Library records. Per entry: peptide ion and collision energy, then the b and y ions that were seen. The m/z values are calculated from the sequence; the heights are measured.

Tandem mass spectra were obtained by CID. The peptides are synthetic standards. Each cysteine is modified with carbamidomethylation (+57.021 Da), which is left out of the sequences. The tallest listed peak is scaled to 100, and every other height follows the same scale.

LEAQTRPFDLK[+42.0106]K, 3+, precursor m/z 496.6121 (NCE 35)
m=243.134;h=14 = b2
m=314.171;h=2 = b3
m=350.193;h=3 = b6^2
m=395.229;h=3 = y6^2
m=430.302;h=2 = y3
m=442.230;h=1 = b4
m=473.279;h=2 = y7^2
m=523.803;h=7 = y8^2
m=587.833;h=8 = y9^2
m=623.351;h=100 = y10^2
m=687.872;h=15 = y11^2
m=699.378;h=1 = b6
m=789.451;h=3 = y6

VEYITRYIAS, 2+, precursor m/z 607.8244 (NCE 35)
m=177.087;h=6 = y2
m=229.118;h=14 = b2
m=290.171;h=2 = y3
m=355.695;h=2 = y6^2
m=381.711;h=3 = b6^2
m=392.182;h=10 = b3
m=412.237;h=2 = y7^2
m=453.234;h=11 = y4
m=463.243;h=15 = b7^2
m=493.769;h=17 = y8^2
m=505.266;h=52 = b4
m=519.785;h=62 = b8^2
m=555.303;h=100 = b9^2
m=558.290;h=9 = y9^2
m=710.383;h=27 = y6
m=762.414;h=19 = b6
m=823.467;h=16 = y7
m=925.478;h=29 = b7
m=986.531;h=30 = y8
m=1038.562;h=86 = b8
m=1109.599;h=5 = b9

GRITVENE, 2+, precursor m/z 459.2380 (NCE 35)
m=148.060;h=18 = y1
m=214.130;h=5 = b2
m=214.634;h=5 = b4^2
m=262.103;h=59 = y2
m=327.214;h=7 = b3
m=328.690;h=4 = b6^2
m=385.711;h=15 = b7^2
m=391.146;h=37 = y3
m=428.262;h=35 = b4
m=490.214;h=13 = y4
m=527.330;h=71 = b5
m=591.262;h=6 = y5
m=656.373;h=100 = b6
m=704.346;h=8 = y6
m=770.416;h=54 = b7

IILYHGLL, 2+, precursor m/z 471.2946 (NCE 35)
m=227.175;h=40 = b2
m=245.186;h=6 = y2
m=340.259;h=12 = b3
m=349.205;h=6 = b6^2
m=358.211;h=6 = y6^2
m=405.747;h=28 = b7^2
m=414.753;h=6 = y7^2
m=439.266;h=4 = y4
m=602.330;h=12 = y5
m=640.382;h=2 = b5
m=697.403;h=5 = b6
m=715.414;h=100 = y6
m=810.487;h=22 = b7
m=828.498;h=5 = y7

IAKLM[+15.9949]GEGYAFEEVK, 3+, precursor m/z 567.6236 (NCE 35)
m=185.128;h=5 = b2
m=246.181;h=8 = y2
m=313.223;h=1 = b3
m=326.171;h=8 = y5^2
m=361.690;h=9 = y6^2
m=375.224;h=4 = y3
m=380.207;h=15 = b7^2
m=408.718;h=7 = b8^2
m=426.307;h=3 = b4
m=443.221;h=13 = y7^2
m=471.732;h=10 = y8^2
m=490.250;h=32 = b9^2
m=504.266;h=24 = y4
m=525.768;h=27 = b10^2
m=536.253;h=1 = y9^2
m=573.343;h=4 = b5
m=599.302;h=4 = b11^2
m=630.364;h=3 = b6
m=638.282;h=4 = y11^2
m=651.335;h=73 = y5
m=663.824;h=4 = b12^2
m=694.824;h=7 = y12^2
m=722.372;h=92 = y6
m=728.345;h=15 = b13^2
m=759.407;h=100 = b7
m=777.879;h=9 = b14^2
m=794.390;h=78 = y14^2
m=816.428;h=11 = b8
m=885.435;h=10 = y7
m=942.457;h=26 = y8
m=979.492;h=10 = b9
m=1050.529;h=4 = b10
m=1128.521;h=2 = y10

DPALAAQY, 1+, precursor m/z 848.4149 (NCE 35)
m=284.124;h=7 = b3
m=310.140;h=2 = y2
m=397.208;h=15 = b4
m=452.214;h=5 = y4
m=468.245;h=43 = b5
m=539.282;h=85 = b6
m=565.298;h=6 = y5
m=636.335;h=2 = y6
m=667.341;h=100 = b7
m=733.388;h=2 = y7

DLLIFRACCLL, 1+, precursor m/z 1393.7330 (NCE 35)
m=758.456;h=4 = b6
m=792.385;h=1 = y6
m=829.493;h=1 = b7
m=939.454;h=2 = y7
m=989.524;h=1 = b8
m=1052.538;h=2 = y8
m=1149.554;h=3 = b9
m=1165.622;h=8 = y9
m=1262.638;h=6 = b10
m=1278.706;h=100 = y10

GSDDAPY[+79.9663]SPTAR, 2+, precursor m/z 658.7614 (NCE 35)
m=375.115;h=3 = b4
m=436.189;h=25 = y7^2
m=444.257;h=4 = y4
m=446.152;h=34 = b5
m=471.708;h=8 = y8^2
m=529.221;h=2 = y9^2
m=531.289;h=4 = y5
m=586.735;h=2 = y10^2
m=774.318;h=3 = y6
m=786.234;h=2 = b7
m=871.371;h=100 = y7
m=873.266;h=3 = b8
m=942.408;h=8 = y8
m=1057.435;h=1 = y9

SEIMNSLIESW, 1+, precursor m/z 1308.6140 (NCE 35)
m=421.172;h=2 = y3
m=461.206;h=1 = b4
m=534.256;h=4 = y4
m=575.249;h=3 = b5
m=647.340;h=4 = y5
m=662.281;h=7 = b6
m=734.372;h=6 = y6
m=775.365;h=30 = b7
m=848.415;h=11 = y7
m=888.450;h=52 = b8
m=979.455;h=17 = y8
m=1017.492;h=76 = b9
m=1092.539;h=6 = y9
m=1104.524;h=100 = b10

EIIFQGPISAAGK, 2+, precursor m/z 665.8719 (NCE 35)
m=204.134;h=2 = y2
m=243.134;h=8 = b2
m=275.171;h=3 = y3
m=346.208;h=3 = y4
m=356.218;h=10 = b3
m=414.732;h=2 = y9^2
m=433.241;h=12 = y5
m=488.267;h=20 = y10^2
m=503.286;h=7 = b4
m=544.809;h=29 = y11^2
m=546.325;h=1 = y6
m=631.345;h=17 = b5
m=643.377;h=18 = y7
m=688.366;h=4 = b6
m=700.399;h=100 = y8
m=828.457;h=37 = y9
m=898.503;h=4 = b8
m=975.526;h=47 = y10
m=985.535;h=2 = b9
m=1056.572;h=2 = b10
m=1088.610;h=14 = y11
m=1127.609;h=6 = b11